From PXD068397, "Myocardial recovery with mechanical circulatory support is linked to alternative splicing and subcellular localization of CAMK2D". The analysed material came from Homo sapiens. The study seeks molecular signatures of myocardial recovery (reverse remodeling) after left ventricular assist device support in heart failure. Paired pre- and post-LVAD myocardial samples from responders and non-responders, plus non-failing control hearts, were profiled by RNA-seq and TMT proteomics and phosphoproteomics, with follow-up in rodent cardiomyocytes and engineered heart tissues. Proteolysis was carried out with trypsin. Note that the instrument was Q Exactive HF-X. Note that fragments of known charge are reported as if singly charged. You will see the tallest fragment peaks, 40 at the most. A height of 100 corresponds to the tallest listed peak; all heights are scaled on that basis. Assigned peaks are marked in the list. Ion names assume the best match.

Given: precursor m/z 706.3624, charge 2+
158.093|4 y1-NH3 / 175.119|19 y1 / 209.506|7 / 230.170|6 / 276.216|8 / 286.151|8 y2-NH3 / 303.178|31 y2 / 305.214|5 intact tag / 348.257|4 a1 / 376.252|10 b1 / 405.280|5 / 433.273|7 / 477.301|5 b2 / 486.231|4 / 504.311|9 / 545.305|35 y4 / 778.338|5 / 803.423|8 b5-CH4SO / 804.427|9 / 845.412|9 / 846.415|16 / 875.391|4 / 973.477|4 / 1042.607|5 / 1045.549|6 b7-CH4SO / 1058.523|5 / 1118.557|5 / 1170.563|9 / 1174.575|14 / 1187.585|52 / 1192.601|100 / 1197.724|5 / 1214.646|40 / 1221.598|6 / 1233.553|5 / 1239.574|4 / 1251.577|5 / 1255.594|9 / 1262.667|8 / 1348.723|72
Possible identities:
#1 (tmtpro)-ATM(ox)QDLEQR, probability 0.99
Modified residues: a TMTpro tag on the N-terminus and oxidation on M3
Formula: C51[13C]7H99N15[15N]2O21S
Calculated mass: 1410.7098 Da
Error: +0.3 ppm
Explained intensity: 24%
Observed mass: 1410.710 Da
Residues the ladder does not order: M3-D5, L6-E7